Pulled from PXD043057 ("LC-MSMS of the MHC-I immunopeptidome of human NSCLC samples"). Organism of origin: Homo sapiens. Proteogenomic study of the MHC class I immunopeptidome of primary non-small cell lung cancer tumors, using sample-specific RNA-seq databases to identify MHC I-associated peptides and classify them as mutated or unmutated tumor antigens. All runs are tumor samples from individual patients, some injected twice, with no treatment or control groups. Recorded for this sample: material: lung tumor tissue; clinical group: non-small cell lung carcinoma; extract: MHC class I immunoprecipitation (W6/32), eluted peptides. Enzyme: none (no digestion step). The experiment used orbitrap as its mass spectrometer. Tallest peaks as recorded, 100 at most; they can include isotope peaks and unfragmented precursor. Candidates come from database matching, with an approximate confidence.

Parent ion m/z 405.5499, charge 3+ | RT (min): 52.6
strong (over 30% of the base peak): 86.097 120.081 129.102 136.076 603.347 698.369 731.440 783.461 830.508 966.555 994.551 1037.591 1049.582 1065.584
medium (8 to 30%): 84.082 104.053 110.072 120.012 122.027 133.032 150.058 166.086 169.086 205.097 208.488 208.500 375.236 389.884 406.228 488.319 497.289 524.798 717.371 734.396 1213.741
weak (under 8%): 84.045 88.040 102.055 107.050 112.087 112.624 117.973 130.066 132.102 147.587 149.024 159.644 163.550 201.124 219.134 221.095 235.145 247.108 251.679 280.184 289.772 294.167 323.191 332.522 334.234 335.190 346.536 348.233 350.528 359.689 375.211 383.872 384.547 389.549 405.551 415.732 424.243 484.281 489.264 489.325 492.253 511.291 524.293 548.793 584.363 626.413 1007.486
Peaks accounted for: immonium L/I = 86.097; immonium M = 104.053; immonium H = 110.072; immonium R-NH3 = 112.087; immonium F = 120.081; b2²⁺ = 147.587; y1 = 150.058; y2 = 221.095; b2 = 294.167; parent³⁺ = 405.551; b6-NH3²⁺ = 415.732; b6²⁺ = 424.243; b7-NH3²⁺ = 489.264; b8-H2O²⁺ = 524.293; b5-NH3 = 717.371; b5 = 734.396; a7 = 966.555; b7 = 994.551; a8 = 1037.591; b8 = 1065.584
Top hit: HRFHRIFAM
Confidence in the match: 98%
Molecular formula: C56H83N19O10S | Calculated monoisotopic mass: 1213.6291 Da | Precursor mass error: -1.0 ppm | Explained intensity: 44% | Bonds covered: 5 of 8 | From protein: Ubiquitin carboxyl-terminal hydrolase 15 (USP15, Q9Y4E8) | Position in protein: 528-536 | Species: Homo sapiens | Neutral mass: 1213.628 Da | Order not shown by the fragments: H1-R2, F3-R5